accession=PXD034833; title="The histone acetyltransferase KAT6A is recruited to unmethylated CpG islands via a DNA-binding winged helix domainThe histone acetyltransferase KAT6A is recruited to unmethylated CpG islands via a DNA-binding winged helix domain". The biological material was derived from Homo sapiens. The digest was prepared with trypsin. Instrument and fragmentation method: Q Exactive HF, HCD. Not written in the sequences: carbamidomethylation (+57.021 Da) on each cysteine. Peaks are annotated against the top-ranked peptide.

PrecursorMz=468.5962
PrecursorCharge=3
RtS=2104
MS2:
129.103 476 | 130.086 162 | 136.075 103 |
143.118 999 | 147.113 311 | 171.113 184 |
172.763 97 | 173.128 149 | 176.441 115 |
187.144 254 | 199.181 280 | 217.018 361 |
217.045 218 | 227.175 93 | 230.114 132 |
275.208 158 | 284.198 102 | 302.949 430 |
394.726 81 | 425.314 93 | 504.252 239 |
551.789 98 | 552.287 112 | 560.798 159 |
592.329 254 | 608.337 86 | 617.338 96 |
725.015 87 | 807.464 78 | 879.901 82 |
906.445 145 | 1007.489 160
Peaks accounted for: 147.11 -> y1 +K, 275.21 -> y2 +K, 906.45 -> y8, 1007.49 -> y9 +T, 504.25 -> y9++, 560.80 -> y10++ +L, 617.34 -> y11++ +L, 171.11 -> b2 +GI, 284.20 -> b3 +L, 129.10 -> y1-H2O, 130.09 -> y1-NH3, 551.79 -> y10-H2O++, 552.29 -> y10-NH3++, 608.34 -> y11-H2O++, 143.12 -> a2, 199.18 -> internal IL-CO, 227.18 -> internal IL
Ranking:
* GILLTDGSEKDKK: very high, 99%
Molecular formula: C60H106N16O22
Bond coverage: 6 of 12
Protein match: SWI/SNF-related matrix-associated actin-dependent regulator of chromatin subfamily A member 2 (SMARCA2, P51531)
Protein positions: 985-997
Stretches of unproven order: G1-I2, D6-D11